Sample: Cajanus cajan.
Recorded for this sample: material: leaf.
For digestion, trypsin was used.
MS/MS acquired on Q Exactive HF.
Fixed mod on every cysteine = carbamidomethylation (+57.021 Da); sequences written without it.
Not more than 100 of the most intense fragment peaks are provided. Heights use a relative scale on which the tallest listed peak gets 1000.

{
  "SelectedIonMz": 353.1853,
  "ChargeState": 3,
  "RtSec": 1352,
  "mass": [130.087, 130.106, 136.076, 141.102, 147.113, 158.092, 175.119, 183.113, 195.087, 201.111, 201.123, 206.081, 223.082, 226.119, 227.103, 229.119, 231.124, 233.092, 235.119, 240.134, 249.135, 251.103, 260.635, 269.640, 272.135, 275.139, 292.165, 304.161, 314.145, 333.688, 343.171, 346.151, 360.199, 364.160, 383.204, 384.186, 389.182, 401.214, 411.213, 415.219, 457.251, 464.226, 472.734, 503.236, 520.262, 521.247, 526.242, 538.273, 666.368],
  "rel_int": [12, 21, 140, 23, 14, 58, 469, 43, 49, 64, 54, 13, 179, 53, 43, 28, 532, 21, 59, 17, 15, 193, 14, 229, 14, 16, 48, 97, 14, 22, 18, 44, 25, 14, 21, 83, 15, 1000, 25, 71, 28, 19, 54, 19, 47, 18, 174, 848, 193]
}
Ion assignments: 401.214 y3, 538.273 y4, 175.119 y1, 269.640 y4^2, 666.368 y5, 136.076 imm(Y), 304.161 y2, 384.186 y3-NH3, 415.219 y6^2, 201.111 y3^2, 235.119 int HP, 158.092 y1-NH3, 201.123 a2, 472.734 y7^2, 292.165 int YK, 520.262 y4-H2O, 346.151 int HPE-H2O, 227.103 int PE, 229.119 b2, 333.688 y5^2, 383.204 y3-H2O, 521.247 y4-NH3, 364.160 int HPE, 260.635 y4-H2O^2
Putative peptide: IDYKHPER
Confidence in the match: 0.99
Modified residues: none
Molecular formula: C47H72N14O14
Share of listed intensity explained: 71%
From protein: GDSL esterase/lipase At5g62930 family (KK1_027177, A0A151S871)
Residues: 229-236
Measured neutral mass: 1056.534 Da
Residues whose order the peaks leave open: none